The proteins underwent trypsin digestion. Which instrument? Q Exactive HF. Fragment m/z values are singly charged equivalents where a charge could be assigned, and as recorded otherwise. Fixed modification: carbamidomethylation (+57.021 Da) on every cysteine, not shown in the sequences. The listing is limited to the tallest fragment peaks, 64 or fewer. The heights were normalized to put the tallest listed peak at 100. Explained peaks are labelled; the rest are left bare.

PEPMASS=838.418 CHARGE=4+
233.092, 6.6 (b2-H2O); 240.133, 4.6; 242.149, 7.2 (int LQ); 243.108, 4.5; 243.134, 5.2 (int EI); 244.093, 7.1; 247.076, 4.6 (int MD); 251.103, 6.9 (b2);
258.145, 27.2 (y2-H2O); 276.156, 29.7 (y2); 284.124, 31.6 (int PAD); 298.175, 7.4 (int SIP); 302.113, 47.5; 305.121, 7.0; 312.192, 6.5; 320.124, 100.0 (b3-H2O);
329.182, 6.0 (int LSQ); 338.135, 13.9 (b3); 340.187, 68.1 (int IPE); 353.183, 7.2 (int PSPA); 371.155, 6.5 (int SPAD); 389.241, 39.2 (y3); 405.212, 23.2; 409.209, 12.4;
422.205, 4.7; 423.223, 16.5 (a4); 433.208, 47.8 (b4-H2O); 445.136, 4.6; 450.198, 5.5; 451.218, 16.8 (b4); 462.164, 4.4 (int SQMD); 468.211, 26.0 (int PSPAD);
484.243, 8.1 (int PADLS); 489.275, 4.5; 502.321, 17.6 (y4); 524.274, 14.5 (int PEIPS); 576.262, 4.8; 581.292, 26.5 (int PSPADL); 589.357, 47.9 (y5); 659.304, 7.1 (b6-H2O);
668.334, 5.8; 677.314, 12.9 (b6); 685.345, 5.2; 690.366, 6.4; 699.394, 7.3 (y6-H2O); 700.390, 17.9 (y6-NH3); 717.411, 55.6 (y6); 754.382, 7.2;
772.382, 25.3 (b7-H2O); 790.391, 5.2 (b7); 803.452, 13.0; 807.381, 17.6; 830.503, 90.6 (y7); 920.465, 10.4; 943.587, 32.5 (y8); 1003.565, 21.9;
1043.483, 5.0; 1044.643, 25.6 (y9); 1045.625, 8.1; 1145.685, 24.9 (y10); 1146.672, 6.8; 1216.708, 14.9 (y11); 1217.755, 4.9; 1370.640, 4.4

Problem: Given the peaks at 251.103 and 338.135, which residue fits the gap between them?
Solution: A difference of 87.032 is observed; it matches serine (S), residue mass 87.032.

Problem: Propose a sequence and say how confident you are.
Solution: YSSIPEIPSPADLSQMDSSEATTLLQSLLEK
Match probability: 99%
Lower-ranked matches: nothing close

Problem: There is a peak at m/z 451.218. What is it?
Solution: m/z 451.218 = b4; the first 4 residues (YSSI), charge 1+.

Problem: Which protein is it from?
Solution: BCAS2 protein (SMACR_03234, A0A8S8ZWN6), residues 90 to 120.

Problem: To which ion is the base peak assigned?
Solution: At m/z 320.124: b3-H2O, corresponding to the first 3 residues (YSS), charge 1+ after loss of water.